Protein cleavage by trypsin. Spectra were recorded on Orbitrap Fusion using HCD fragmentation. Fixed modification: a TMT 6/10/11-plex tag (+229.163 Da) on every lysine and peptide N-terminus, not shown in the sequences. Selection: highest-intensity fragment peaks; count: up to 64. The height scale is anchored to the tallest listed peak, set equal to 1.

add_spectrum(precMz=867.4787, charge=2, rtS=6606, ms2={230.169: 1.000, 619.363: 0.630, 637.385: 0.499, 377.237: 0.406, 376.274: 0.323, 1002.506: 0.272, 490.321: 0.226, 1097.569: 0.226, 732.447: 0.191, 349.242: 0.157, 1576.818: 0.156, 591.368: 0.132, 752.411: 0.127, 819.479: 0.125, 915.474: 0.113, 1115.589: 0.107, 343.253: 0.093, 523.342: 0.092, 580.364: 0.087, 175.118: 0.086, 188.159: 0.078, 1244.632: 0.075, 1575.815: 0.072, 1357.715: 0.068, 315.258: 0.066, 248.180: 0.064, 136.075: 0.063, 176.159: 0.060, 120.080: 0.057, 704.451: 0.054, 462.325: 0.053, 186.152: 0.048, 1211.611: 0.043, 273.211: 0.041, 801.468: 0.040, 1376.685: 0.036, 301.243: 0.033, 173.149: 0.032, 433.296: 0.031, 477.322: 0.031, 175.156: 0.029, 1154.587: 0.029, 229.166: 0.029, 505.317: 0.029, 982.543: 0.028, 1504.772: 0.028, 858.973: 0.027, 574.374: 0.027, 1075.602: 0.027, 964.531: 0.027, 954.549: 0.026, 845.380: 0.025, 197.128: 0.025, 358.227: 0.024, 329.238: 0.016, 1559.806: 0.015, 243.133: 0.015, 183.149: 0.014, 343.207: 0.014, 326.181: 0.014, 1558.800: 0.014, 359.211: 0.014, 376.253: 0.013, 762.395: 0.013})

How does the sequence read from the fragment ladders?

The uncharged mass of the precursor at m/z 867.4787 (2+) is 1732.943 Da.

y ladder from the C-terminus, baseline water + proton = 19.018:
y1 376.274: +357.256 = K(+229.16)
y2 523.342: +147.068 = F
y3 580.364: +57.022 = G
y4 637.385: +57.021 = G
y5 752.411: +115.026 = D
y6 915.474: +163.063 = Y
y7 1002.506: +87.032 = S
y8 1115.589: +113.083 = L/I
y9 1244.632: +129.043 = E
y10 1357.715: +113.083 = L/I
Final y -> MH+: 376.24 = F with the terminal +229.16

Reading from the N-terminal end, the b series starts at a proton (1.007):
b1 377.237: +376.230 = F with the terminal +229.16
b2 490.321: +113.084 = L/I
b3 619.363: +129.042 = E
b4 732.447: +113.084 = L/I
b5 819.479: +87.032 = S
b6 982.543: +163.064 = Y
b7 1097.569: +115.026 = D
b8 1154.587: +57.018 = G
b9 1211.611: +57.024 = G
The whole peptide (MH+ - H2O) lies 504.33 above the last b ion, matching a gap consistent with F + K(+229.16)

The match is the peptide FLEISYDGGFK. Its calculated mass is 1732.944 Da. The steps do not tell L from I, so the letters chosen there are not shown by the ladders.

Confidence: 99%
Assignments:
* 376.274 = y1
* 523.342 = y2
* 580.364 = y3
* 637.385 = y4
* 752.411 = y5
* 915.474 = y6
* 1002.506 = y7
* 1115.589 = y8
* 1244.632 = y9
* 1357.715 = y10
* 377.237 = b1
* 490.321 = b2
* 619.363 = b3
* 732.447 = b4
* 819.479 = b5
* 982.543 = b6
* 1097.569 = b7
* 1154.587 = b8
* 1211.611 = b9
* 801.468 = b5-H2O
* 964.531 = b6-H2O
* 349.242 = a1
* 462.325 = a2
* 591.368 = a3
* 704.451 = a4
* 954.549 = a6
* 243.133 = internal-LE
* 120.080 = Imm-F
* 136.075 = Imm-Y
* 230.169 = intact tag